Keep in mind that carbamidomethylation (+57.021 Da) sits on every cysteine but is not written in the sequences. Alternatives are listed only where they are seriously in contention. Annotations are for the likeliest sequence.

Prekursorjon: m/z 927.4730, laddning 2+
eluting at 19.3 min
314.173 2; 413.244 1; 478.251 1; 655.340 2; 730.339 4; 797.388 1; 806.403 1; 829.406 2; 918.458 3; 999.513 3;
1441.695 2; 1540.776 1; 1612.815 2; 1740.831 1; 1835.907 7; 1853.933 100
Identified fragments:
y4 478.251
y6 +HD 730.339
y7 +V 829.406
y9 +GI 999.513
y13 1441.695
y14 +V 1540.776
y15^2 +A 806.403
y16 +E 1740.831
b3 +IEA 314.173
b4 +V 413.244
b6 +NQ 655.340
y15-H2O^2 797.388
precursor-H2O^2 918.458
precursor 1853.933
Interpretation: IEAVNQAEGIVHDTETK (0.99)
Mods: none | Share of listed intensity explained: 93% | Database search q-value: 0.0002 | Measured neutral mass: 1852.931 Da | Order not shown by the fragments: N5-Q6, A7-E8, G9-I10, H12-D13, T14-K17

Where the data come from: The peptides come from proteins digested with trypsin. Source instrument: timsTOF Pro.